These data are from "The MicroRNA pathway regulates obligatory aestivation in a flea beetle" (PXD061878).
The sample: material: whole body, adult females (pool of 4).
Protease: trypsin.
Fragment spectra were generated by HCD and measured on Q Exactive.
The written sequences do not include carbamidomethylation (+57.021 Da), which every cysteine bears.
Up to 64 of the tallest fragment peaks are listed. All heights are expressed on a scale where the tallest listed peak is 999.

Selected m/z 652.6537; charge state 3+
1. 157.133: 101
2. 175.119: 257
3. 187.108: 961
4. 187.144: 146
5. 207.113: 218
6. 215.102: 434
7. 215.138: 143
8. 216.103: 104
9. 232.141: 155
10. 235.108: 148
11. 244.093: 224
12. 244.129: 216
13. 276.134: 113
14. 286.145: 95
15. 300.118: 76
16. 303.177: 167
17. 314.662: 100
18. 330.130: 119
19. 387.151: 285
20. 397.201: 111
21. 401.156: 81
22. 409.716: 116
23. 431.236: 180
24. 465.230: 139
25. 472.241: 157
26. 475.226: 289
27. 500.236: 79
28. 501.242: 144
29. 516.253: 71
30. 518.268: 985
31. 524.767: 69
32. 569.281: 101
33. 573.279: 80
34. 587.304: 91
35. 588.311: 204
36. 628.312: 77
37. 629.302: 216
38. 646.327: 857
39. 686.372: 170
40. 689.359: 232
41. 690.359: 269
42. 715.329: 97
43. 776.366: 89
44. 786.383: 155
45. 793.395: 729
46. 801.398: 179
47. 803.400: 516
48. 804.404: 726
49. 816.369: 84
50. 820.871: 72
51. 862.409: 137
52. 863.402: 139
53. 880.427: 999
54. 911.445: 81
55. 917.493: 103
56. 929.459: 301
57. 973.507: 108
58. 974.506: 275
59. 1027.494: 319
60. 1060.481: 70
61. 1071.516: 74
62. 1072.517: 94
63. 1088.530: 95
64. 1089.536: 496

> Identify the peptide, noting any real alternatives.
  LTKDEVDQFSFQSQQR - 99%

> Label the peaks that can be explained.
y1 = 175.119, internal-VD-CO = 187.108, a2 = 187.144, internal-FS-CO = 207.113, internal-VD = 215.102, b2 = 215.138, internal-FS = 235.108, internal-DQ = 244.093, internal-KD = 244.129, internal-QF = 276.134, y2 = 303.177, y5-H2O²⁺ = 314.662, y6²⁺ = 397.201, y3 = 431.236, b8²⁺ = 465.230, internal-KDEV = 472.241, y4-NH3 = 501.242, y4 = 518.268, y9-H2O²⁺ = 569.281, b10-H2O²⁺ = 573.279, b5 = 587.304, y5-H2O = 628.312, y5-NH3 = 629.302, y5 = 646.327, b6 = 686.372, y6-NH3 = 776.366, y6 = 793.395, b7 = 801.398, y7-H2O = 862.409, y7-NH3 = 863.402, y7 = 880.427, b8-H2O = 911.445, b8 = 929.459, y8 = 1027.494

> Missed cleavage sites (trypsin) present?
1, on the C-terminal side of K3.

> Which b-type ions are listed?
b2, b5, b6, b7 and b8.

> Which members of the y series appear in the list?
y1, y2, y3, y4, y5, y6, y7 and y8.